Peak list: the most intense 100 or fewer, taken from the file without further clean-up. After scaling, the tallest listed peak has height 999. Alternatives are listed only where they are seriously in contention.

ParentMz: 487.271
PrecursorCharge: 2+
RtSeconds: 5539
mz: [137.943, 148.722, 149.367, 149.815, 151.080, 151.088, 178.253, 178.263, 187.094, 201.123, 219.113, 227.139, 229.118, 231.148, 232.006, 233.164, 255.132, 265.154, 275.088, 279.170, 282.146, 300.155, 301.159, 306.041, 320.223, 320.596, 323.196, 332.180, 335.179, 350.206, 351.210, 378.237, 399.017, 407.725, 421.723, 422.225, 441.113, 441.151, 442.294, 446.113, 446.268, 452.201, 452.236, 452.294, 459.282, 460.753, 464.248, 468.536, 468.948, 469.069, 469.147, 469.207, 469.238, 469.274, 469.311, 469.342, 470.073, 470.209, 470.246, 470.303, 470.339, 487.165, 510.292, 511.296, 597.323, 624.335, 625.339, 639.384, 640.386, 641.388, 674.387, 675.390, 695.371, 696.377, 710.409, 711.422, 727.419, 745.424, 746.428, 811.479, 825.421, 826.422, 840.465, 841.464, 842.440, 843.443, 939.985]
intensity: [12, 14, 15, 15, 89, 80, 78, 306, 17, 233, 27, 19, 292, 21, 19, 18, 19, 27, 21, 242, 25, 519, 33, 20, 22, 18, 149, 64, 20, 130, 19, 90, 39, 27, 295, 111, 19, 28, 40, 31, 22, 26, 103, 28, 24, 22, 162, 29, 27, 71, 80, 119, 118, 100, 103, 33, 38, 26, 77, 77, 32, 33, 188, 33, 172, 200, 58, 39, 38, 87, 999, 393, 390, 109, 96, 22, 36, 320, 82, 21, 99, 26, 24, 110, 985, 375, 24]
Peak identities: 279.170 y2 | 350.206 y3 | 464.248 y4 | 674.387 y6 | 745.424 y7 | 229.118 b2 | 300.155 b3 | 510.292 b5 | 624.335 b6 | 695.371 b7 | 842.440 b8 | 282.146 b3-H2O | 825.421 b8-NH3 | 201.123 a2 | 219.113 int AF | 301.159 b3 iso1 | 351.210 y3 iso1 | 511.296 b5 iso1 | 625.339 b6 iso1 | 675.390 y6 iso1 | 696.377 b7 iso1 | 746.428 y7 iso1 | 826.422 b8-NH3 iso1 | 843.443 b8 iso1
Interpretation: DLAPINAFI (99%)
Chemical formula: C46H72N10O13
Monoisotopic mass: 972.5280 Da
Share of listed intensity explained: 62%
Bond coverage: 6 of 8
Taxon: Homo sapiens
Precursor neutral mass: 972.527 Da

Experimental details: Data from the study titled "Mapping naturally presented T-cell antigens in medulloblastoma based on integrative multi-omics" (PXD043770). This sample is of Homo sapiens origin. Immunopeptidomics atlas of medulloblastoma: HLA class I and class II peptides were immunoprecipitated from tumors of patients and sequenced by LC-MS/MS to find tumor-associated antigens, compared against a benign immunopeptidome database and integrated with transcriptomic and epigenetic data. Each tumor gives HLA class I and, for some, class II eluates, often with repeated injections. Recorded for this sample: material: brain tumor tissue; clinical group: medulloblastoma; extract: HLA class I immunoprecipitation (W6/32). Enzyme: none (no digestion step). Spectra were recorded on Orbitrap Fusion Lumos using CID fragmentation.